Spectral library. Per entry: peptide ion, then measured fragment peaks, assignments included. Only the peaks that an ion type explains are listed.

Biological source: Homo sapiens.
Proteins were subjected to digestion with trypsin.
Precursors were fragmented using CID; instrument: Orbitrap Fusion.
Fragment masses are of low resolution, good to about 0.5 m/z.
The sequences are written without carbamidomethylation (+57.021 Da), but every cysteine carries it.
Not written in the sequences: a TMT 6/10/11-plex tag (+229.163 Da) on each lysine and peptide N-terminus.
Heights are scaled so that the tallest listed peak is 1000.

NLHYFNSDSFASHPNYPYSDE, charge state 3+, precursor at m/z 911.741
509.9|35 b_6++
592.3|29 y_5-H2O+
594.3|49 b_3+
610.7|383 b_8++
708.8|133 b_16+++
727.9|38 b_10++
763.4|103 b_11++
773.2|52 y_6+
818.5|99 b_19-H2O+++
862.8|288 b_20+++
875.9|98 b_13++
980.7|98 y_17-NH3++ or b_15++
984.5|123 y_8+
1062.6|1000 b_16++
1192.9|175 b_18++
1227.0|102 b_19-H2O++
1236.3|37 b_19++
1513.7|25 y_13+
Reliability: 99%